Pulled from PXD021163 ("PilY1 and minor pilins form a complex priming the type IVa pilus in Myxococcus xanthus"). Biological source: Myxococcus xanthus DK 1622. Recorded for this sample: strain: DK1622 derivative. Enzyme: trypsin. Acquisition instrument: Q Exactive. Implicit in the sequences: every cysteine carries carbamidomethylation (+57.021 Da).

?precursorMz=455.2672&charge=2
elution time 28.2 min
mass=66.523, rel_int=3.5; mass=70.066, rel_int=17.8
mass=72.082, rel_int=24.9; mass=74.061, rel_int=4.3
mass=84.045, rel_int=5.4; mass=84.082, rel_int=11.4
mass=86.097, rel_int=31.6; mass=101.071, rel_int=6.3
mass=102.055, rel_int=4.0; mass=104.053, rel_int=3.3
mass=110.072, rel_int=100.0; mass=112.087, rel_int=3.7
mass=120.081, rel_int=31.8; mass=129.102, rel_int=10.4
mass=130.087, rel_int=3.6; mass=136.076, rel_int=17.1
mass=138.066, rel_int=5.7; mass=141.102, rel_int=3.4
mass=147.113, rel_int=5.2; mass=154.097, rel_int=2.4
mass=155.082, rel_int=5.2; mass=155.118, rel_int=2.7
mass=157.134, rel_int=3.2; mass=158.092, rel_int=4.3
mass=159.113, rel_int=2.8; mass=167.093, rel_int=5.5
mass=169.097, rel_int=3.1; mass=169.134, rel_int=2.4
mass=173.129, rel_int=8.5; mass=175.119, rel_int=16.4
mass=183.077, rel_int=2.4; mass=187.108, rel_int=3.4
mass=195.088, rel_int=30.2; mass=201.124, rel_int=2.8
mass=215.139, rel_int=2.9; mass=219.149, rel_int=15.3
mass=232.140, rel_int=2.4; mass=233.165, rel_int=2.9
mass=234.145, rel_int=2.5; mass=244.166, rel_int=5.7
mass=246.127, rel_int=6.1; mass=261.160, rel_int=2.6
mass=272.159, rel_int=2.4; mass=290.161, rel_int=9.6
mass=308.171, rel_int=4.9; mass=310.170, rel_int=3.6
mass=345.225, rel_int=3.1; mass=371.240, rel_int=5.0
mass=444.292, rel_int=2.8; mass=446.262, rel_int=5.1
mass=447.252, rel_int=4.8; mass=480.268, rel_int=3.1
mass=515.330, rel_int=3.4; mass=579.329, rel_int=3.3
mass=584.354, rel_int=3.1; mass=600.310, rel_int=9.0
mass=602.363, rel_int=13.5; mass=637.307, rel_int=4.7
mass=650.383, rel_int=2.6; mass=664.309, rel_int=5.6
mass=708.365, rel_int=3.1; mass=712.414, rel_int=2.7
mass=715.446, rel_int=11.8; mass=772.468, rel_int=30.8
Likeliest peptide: HGLSALVGR (near certain, 99%)
Mods: none
Theoretical neutral mass: 908.5192 Da
Precursor error: +0.7 ppm
Share of listed intensity explained: 55%
Source protein: Sigma-54 dependent DNA-binding response regulator Nla19 (nla19, Q1DDD5)
Species: Myxococcus xanthus
Measured neutral mass: 908.520 Da
Fragment ions:
imm. H	110.072
imm. L/I	86.097
y8	772.468
b2	195.088
imm. V	72.082
y1	175.119
y6	602.363
y7	715.446
LS-CO internal	173.129
a2	167.093
prec-H2O²⁺	446.262
b3	308.171
y1-NH3	158.092
imm. R-NH3	112.087
y5	515.330
b6	579.329
y6-H2O	584.354
y4	444.292
LS internal	201.124
LSA internal	272.159
y2	232.140